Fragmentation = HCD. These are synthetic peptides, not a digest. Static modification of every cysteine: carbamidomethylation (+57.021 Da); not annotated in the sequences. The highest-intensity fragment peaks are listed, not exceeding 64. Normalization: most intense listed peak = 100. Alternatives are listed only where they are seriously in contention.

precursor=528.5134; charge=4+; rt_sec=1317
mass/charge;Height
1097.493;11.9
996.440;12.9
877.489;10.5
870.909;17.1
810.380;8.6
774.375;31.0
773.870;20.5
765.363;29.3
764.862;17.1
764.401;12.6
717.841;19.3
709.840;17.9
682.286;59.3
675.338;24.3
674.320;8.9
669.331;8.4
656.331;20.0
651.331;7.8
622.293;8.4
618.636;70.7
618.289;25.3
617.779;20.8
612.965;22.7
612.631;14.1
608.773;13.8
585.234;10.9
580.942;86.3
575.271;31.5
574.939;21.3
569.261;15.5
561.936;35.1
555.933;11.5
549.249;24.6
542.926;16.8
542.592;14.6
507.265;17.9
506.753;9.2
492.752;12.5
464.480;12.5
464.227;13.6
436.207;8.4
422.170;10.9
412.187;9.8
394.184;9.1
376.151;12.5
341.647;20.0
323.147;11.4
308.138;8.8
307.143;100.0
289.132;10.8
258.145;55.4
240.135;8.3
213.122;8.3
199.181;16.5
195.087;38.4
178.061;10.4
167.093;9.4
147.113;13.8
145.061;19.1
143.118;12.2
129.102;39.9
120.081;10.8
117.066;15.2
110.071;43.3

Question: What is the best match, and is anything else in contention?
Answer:
1. SGLIGHQAIHTGEKPYDCK (prob. 0.99)

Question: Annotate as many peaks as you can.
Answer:
m/z 307.143: y2
m/z 580.942: y15^3
m/z 618.636: y16^3
m/z 682.286: y5
m/z 258.145: b3
m/z 110.071: H immonium
m/z 129.102: y1-H2O
m/z 195.087: internal GH
m/z 561.936: y14^3
m/z 774.375: y13^2 isotope
m/z 765.363: y13-NH3^2
m/z 549.249: y9^2
m/z 675.338: y18^3
m/z 617.779: y10^2
m/z 773.870: y13^2
m/z 656.331: y17^3
m/z 341.647: y5^2
m/z 145.061: b2
m/z 709.840: y12^2
m/z 764.862: y13-H2O^2
m/z 870.909: y15^2
m/z 117.066: a2
m/z 147.113: y1
m/z 608.773: y10-H2O^2
m/z 464.227: y16^4
m/z 996.440: y8
m/z 764.401: b8
m/z 464.480: y16^4 isotope
m/z 376.151: internal PYD
m/z 1097.493: y9
m/z 323.147: internal GHQ
m/z 585.234: y4
m/z 422.170: y3
m/z 289.132: y2-H2O
m/z 877.489: b9
m/z 412.187: y10^3
m/z 167.093: internal GH-CO
m/z 506.753: y18^4
m/z 394.184: internal GHQA
m/z 674.320: y11^2
m/z 810.380: y6
m/z 240.135: b3-H2O
m/z 651.331: b13^2